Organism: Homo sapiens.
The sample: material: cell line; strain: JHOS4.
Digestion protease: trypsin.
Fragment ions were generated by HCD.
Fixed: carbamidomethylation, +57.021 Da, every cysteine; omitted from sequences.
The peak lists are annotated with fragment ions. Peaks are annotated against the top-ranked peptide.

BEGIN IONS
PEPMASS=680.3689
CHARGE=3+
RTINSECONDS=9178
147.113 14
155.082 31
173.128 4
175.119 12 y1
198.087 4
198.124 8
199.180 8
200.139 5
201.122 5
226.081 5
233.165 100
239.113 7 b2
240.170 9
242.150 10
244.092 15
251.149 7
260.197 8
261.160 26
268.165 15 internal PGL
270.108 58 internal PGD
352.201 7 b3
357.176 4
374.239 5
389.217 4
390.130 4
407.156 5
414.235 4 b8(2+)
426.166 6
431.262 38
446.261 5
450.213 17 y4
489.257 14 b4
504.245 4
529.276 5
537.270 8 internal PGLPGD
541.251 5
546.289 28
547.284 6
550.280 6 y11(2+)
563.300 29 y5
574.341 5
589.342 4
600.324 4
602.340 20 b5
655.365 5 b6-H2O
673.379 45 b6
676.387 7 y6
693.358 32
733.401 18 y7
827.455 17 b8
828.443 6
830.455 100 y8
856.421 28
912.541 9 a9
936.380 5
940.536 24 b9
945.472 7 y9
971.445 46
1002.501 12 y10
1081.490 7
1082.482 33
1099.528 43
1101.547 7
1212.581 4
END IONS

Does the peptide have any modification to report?
No, none.

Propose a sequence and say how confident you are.
THIHLAPGLPGDPGIISGMR, 99%
Another precursor seems to contribute: FLQDYFDGNLK, 2+, precursor 680.33. Ions: y1 147.113 | y2 260.197 | b2 261.160 | y3 374.239 | b3 389.217 | y4 431.262 | b4 504.245 | y5 546.289 | y6 693.358 | y7 856.421 | y8 971.445